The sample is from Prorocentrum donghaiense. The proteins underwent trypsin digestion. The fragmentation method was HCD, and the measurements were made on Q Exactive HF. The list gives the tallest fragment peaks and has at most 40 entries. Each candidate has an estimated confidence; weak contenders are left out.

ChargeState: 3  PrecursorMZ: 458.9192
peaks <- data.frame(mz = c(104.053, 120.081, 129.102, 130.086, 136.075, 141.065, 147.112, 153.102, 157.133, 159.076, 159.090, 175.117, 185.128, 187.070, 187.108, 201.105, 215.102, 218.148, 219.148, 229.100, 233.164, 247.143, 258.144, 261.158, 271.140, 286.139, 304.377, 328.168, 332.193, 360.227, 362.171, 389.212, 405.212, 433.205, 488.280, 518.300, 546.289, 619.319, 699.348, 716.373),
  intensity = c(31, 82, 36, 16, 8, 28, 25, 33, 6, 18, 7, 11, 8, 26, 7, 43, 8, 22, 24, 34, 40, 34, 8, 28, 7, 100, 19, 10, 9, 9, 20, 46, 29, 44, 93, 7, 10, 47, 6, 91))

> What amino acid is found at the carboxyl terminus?
K = lysine.

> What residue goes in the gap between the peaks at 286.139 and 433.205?
The difference is 147.066, which corresponds to phenylalanine (F), residue mass 147.068.

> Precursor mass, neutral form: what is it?
The neutral mass is 1373.736 Da, from (m/z − 1.00728) × 3.

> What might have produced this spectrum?
ADVFIIPMVGNAK [very strong, 99%]

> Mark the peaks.
104.053,imm M
120.081,imm F
129.102,y1-18
130.086,y1-17
147.112,y1
159.076,a2
187.070,b2
187.108,DV-28 internal
201.105,PM-28 internal
215.102,DV internal
218.148,y2
219.148,VF-28 internal
229.100,PM internal
233.164,FI-28 internal
247.143,VF internal
258.144,a3
261.158,FI internal
271.140,VGN internal
286.139,b3
328.168,PMV internal
332.193,y3
360.227,VFI internal
362.171,DVF internal
389.212,y4
405.212,a4
433.205,b4
488.280,y5
546.289,b5
619.319,y6
699.348,y7-17
716.373,y7

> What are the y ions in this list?
y1, y2, y3, y4, y5, y6 and y7.